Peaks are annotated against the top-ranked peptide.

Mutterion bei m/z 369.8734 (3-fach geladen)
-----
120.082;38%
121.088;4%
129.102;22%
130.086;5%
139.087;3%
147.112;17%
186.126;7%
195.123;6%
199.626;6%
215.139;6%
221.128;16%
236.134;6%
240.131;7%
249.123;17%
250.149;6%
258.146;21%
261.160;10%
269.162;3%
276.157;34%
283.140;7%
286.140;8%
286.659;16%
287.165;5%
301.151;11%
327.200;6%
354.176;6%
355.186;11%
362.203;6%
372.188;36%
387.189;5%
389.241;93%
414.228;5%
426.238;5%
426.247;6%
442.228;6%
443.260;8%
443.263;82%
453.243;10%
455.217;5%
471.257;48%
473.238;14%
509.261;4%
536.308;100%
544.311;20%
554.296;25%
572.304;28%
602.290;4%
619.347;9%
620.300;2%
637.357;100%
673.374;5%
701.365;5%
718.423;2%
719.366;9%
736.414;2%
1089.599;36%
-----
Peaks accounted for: [(147.112, "y1+"), (276.157, "y2+"), (389.241, "y3+"), (195.123, "y3++"), (536.308, "y4+"), (637.357, "y5+"), (186.126, "b2+"), (301.151, "b3+"), (372.188, "b4+"), (471.257, "b5+"), (236.134, "b5++"), (572.304, "b6+"), (286.659, "b6++"), (719.366, "b7+"), (129.102, "y1-H2O+"), (130.086, "y1-NH3+"), (258.146, "y2-H2O+"), (619.347, "y5-H2O+"), (718.423, "y6-H2O+"), (283.140, "b3-H2O+"), (354.176, "b4-H2O+"), (453.243, "b5-H2O+"), (554.296, "b6-H2O+"), (701.365, "b7-H2O+"), (443.263, "a5+"), (544.311, "a6+"), (221.128, "int TF-CO"), (249.123, "int TF"), (261.160, "int FL"), (286.140, "int DAV"), (387.189, "int DAVT"), (120.082, "Imm-F")]
Matches:
  GKDAVTFLEK [firm, 99%]
Formula: C50H82N12O16 | Calculated mass: 1106.5972 Da | Mass error: +1.1 ppm | Intensity explained: 83% | Backbone bonds with an ion: 8 of 9 | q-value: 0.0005 | Measured neutral mass: 1106.598 Da | Stretches of unproven order: G1-K2

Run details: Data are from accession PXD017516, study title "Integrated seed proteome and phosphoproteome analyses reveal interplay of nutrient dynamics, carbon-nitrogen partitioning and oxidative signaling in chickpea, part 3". Sample organism: Cicer arietinum. Digest: trypsin. The spectra were recorded on TripleTOF 6600.